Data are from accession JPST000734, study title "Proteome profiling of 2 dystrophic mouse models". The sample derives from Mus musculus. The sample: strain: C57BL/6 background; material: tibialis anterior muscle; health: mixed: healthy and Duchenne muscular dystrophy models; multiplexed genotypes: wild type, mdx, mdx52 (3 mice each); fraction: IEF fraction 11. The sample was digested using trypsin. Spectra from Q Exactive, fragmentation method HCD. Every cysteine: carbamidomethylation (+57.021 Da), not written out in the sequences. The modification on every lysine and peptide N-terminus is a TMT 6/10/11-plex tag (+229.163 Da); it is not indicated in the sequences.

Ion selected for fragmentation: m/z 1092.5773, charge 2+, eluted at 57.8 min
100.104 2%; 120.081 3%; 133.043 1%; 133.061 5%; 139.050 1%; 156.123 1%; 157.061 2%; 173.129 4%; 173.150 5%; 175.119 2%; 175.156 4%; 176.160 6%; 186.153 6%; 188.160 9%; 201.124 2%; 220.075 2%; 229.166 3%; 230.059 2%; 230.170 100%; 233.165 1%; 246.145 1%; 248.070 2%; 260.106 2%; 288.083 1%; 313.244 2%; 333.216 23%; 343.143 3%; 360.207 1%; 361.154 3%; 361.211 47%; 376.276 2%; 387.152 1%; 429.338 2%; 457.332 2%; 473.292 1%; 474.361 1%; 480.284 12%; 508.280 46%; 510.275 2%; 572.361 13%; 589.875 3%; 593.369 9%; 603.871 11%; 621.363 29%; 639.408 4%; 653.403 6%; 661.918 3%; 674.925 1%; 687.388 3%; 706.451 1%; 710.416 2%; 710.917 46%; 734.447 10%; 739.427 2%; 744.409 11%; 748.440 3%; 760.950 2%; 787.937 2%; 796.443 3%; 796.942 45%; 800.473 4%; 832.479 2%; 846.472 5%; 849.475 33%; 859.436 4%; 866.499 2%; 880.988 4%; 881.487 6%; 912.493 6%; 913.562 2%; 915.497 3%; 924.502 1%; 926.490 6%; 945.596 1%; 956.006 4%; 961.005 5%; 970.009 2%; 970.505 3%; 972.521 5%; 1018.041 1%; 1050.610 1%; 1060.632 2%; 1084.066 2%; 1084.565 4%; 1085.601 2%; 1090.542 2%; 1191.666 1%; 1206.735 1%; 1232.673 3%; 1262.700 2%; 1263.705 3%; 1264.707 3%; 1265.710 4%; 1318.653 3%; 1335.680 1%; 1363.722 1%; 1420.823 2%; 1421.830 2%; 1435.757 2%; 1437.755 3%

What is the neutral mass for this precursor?
Using (m/z − 1.00728) × 2, the mass is 2183.140 Da.

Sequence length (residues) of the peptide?
15 residues.

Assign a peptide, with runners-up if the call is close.
* MFIIDKVDGDVCSLN | very strong, 99%

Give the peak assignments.
230.170 -> intact tag | 361.211 -> b1 | 710.917 -> b8 2+ | 508.280 -> b2 | 796.942 -> b10 2+ | 849.475 -> b5 | 621.363 -> b3 | 333.216 -> a1 | 572.361 -> internal DKV | 480.284 -> a2 | 734.447 -> b4 | 593.369 -> a3 | 653.403 -> b7 2+ | 926.490 -> b12 2+ | 846.472 -> b11 2+ | 961.005 -> b13-H2O 2+ | 133.061 -> y1 | 1084.565 -> parent-NH3 2+ iso1 | 173.129 -> internal SL-CO | 687.388 -> internal DKVD | 343.143 -> internal CSL-H2O | 970.505 -> b13 2+ iso1 | 1318.653 -> y10-NH3 | 361.154 -> internal CSL | 120.081 -> immonium F | 429.338 -> internal KV-CO | 1084.066 -> parent-NH3 2+ | 248.070 -> internal CS | 739.427 -> b9 2+ | 220.075 -> internal CS-CO | 970.009 -> b13 2+ | 457.332 -> internal KV | 1421.830 -> b8 iso1 | 260.106 -> internal VC | 787.937 -> b10-H2O 2+ | 1420.823 -> b8 | 230.059 -> internal CS-H2O | 201.124 -> internal SL | 706.451 -> a4 | 1206.735 -> b6 | 246.145 -> y2 | 473.292 -> internal DK | 288.083 -> internal DGD | 133.043 -> immonium C(cam) | 1335.680 -> y10 | 1018.041 -> b14-NH3 2+ | 387.152 -> internal VDGD

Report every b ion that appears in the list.
b1, b2, b3, b4, b5, b6, b7, b8, b9, b10, b11, b12 and b13.

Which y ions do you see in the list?
y1, y2 and y10.